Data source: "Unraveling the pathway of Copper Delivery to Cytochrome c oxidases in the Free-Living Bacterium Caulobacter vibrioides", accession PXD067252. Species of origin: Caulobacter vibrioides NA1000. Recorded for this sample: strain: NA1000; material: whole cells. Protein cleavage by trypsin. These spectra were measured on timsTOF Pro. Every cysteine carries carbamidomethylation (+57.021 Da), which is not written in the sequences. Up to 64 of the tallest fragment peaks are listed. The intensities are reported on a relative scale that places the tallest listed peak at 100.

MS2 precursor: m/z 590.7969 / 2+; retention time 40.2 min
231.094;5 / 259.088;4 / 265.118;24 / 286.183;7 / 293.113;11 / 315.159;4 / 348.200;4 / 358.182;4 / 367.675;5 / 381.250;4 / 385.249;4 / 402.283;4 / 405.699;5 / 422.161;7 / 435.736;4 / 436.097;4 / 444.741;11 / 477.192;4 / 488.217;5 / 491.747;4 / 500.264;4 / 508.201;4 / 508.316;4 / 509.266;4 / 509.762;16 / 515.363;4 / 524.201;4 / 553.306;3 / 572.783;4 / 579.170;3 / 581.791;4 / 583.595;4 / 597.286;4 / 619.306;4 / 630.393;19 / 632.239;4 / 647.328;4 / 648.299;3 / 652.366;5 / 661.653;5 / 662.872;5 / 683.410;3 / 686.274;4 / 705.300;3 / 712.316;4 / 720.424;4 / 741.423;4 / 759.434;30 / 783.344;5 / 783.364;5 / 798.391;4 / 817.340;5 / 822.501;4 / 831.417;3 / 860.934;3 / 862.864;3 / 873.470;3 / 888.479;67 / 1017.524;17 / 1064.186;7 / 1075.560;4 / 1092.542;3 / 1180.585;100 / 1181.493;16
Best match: YEEEDLVKR
Match confidence: near certain
Modifications: none
Theoretical neutral mass: 1179.5772 Da
Precursor mass error: +1.8 ppm
Matched intensity: 60%
Cleavages seen: 6 of 8
Source protein: Ribonuclease E (rne, A0A0H3CAR6)
Position in protein: 266-274
Neutral mass: 1179.579 Da
Annotation: 265.118 (a2); 286.183 (y2-NH3); 293.113 (b2); 385.249 (y3-NH3); 402.283 (y3); 422.161 (b3); 435.736 (y7-H2O²⁺); 444.741 (y7²⁺); 500.264 (y8-H2O²⁺); 509.266 (y8²⁺); 515.363 (y4); 581.791 (parent-H2O²⁺); 630.393 (y5); 741.423 (y6-H2O); 759.434 (y6); 888.479 (y7); 1017.524 (y8); 1180.585 (parent)